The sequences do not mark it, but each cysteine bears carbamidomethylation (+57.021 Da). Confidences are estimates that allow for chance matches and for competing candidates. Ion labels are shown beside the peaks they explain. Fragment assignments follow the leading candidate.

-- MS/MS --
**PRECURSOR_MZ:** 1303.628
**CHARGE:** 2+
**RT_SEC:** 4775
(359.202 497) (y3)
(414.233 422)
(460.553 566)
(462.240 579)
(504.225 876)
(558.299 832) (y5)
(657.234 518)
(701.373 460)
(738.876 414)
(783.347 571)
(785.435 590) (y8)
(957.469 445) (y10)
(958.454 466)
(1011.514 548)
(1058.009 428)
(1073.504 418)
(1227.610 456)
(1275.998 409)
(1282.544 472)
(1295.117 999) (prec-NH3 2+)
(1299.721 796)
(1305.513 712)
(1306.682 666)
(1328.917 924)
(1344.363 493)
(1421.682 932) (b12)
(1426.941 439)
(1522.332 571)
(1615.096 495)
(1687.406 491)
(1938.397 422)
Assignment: FWDMDTVQLLTAIDGDGGLQASPR - 60%

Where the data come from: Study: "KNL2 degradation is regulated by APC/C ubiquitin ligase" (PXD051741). The biological material was derived from Arabidopsis thaliana. Experimental condition: extract: IgG bead affinity purification, in-gel tryptic digest. Proteins were subjected to digestion with trypsin. Mass spectrometer used: maXis.